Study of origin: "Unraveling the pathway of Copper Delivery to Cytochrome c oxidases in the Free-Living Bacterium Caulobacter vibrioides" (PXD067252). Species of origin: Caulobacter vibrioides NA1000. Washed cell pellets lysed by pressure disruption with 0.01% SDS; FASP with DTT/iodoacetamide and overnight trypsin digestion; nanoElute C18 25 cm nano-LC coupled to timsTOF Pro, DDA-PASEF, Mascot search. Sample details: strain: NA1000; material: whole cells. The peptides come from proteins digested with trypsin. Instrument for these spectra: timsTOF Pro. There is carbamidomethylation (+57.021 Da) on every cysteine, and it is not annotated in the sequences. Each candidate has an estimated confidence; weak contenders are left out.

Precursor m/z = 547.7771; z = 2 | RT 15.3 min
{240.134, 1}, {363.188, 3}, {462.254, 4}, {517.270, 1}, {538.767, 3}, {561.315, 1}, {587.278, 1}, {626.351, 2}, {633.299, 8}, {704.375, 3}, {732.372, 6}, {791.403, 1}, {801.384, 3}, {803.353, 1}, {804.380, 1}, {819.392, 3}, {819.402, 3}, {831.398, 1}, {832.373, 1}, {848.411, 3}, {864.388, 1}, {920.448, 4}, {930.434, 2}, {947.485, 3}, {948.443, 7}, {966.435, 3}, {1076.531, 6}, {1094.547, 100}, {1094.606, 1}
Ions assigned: y3 (363.19), y4 (462.25), precursor-H2O^2 (538.77), b5 (633.30), a6 (704.38), b6 (732.37), a7 (791.40), b7-H2O (801.38), b7 (819.40), y7 (848.41), a8 (920.45), b8-H2O (930.43), y8 (947.49), b8 (948.44), precursor (1094.55)
Best candidate: FVDRDVSEK
Confidence: 0.99
PTMs: none | Precursor mass error: -0.7 ppm | Explained intensity: 86% | Protein match: Large ribosomal subunit protein bL17 (rplQ, B8H4G0) | Taxon: Caulobacter vibrioides | Peptide ends: one end was not made by the enzyme | Order not fixed by the main ion series: D3-D5